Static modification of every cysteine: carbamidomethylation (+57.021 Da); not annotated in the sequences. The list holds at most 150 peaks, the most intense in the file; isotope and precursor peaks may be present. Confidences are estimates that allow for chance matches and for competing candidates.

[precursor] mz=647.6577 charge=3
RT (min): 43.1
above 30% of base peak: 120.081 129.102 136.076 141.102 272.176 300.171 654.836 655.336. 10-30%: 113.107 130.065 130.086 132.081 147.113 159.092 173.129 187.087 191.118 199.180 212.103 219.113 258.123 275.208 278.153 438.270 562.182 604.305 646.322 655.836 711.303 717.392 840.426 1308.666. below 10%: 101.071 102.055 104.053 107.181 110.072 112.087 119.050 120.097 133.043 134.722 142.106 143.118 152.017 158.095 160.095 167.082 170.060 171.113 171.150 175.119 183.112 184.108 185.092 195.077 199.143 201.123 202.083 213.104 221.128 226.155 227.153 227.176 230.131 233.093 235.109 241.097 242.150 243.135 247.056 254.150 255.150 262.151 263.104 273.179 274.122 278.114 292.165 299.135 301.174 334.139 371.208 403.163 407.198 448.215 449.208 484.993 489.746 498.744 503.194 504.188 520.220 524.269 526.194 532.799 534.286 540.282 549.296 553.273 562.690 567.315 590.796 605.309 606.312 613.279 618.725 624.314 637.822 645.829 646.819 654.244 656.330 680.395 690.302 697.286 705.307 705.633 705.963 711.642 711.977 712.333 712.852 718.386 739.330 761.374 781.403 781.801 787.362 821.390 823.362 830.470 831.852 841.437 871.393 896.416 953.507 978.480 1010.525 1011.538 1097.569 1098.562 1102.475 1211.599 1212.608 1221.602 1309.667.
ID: IWAFDPNSGLCLEYKK (confident)
Modified residues: only the fixed ones | Chemical formula: C90H133N21O25S | Backbone bonds with an ion: 13 of 15 | Protein match: Protein AMBP (AMBP, B5XD04) | Organism: Salmo salar
Matched peaks: y1 147.113, y2 275.208, y3 438.270, y4 567.315, y5 680.395, y6 840.426, y7 953.507, y8 1010.525, y9 1097.569, y9++ 549.296, y10 1211.599, y11 1308.666, y11++ 654.836, y14++ 821.390, b2 300.171, b3 371.208, y1-H2O 129.102, y1-NH3 130.086, y9-H2O++ 540.282, y11-H2O++ 645.829, b6-H2O 712.333, a2 272.176, internal PNS 299.135, internal AFD 334.139, internal CLE 403.163, internal WAFD 520.220, imm. E 102.055, imm. F 120.081, imm. C(cam) 133.043, imm. Y 136.076, imm. W 159.092, imm. W 13C 160.095, a2 13C 273.179, b2 13C 301.174, y11++ 13C 655.336, y11++ 13C2 655.836, y6 13C 841.437, y10 13C 1212.608, y11 13C 1309.667

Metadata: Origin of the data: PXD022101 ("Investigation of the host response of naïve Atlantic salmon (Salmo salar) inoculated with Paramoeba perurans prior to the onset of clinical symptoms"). The sample was sourced from Salmo salar. Recorded for this sample: material: blood serum. Protease: trypsin. The instrument was Q Exactive, and the fragmentation method was HCD.